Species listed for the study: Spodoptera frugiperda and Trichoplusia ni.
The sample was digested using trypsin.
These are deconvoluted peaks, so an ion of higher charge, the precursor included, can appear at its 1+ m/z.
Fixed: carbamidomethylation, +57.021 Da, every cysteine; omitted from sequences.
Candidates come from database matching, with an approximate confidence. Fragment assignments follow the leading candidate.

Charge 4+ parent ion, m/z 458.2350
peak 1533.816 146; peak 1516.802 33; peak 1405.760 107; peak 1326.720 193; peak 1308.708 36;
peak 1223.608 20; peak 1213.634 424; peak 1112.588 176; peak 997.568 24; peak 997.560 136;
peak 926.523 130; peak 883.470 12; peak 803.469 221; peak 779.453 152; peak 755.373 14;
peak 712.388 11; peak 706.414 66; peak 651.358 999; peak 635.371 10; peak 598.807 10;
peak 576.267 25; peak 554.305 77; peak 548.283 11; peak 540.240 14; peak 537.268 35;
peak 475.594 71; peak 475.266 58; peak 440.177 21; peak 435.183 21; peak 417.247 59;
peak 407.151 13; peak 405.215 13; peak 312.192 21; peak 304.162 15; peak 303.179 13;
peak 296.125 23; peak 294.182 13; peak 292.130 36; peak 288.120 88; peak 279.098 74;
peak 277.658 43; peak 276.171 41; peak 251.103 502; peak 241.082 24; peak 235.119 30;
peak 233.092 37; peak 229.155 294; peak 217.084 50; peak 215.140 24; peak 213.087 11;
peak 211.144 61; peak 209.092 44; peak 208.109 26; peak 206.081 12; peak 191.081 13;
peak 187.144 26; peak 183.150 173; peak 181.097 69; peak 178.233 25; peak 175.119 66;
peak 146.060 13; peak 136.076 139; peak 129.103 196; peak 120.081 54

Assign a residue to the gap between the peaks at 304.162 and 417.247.
Observed 113.085, residue mass 113.084, matched to leucine or isoleucine (L/I).

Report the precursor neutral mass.
The expression (m/z − 1.00728) × 4 evaluates to 1828.911 Da.

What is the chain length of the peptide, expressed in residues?
It contains 15 residues.

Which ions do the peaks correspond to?
175.119 y1 | 304.162 y2 | 417.247 y3 | 554.305 y4 | 277.658 y4 2+ | 651.358 y5 | 779.453 y6 | 926.523 y7 | 997.560 y8 | 1112.588 y9 | 1213.634 y10 | 405.215 y10 3+ | 1326.720 y11 | 712.388 y12 2+ | 475.266 y12 3+ | 279.098 b2 | 548.283 y9-NH3 2+ | 598.807 y10-NH3 2+ | 1308.708 y11-H2O | 1405.760 y12-H2O | 1533.816 y13-H2O | 755.373 b13-NH3 2+ | 251.103 a2 | 183.150 int PL-CO | 187.144 int LT-CO | 211.144 int PL | 215.140 int LT | 217.084 int TD | 235.119 int PH | 276.171 int FK | 288.120 int TDA | 292.130 int YQ | 294.182 int PLT-H2O | 312.192 int PLT | 120.081 Imm-F | 136.076 Imm-Y

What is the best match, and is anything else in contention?
DYQPLTDAFKPHIER
Probability correct: 0.99

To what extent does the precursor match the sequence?
The calculated m/z is 458.2350, so the error is +0.1 ppm.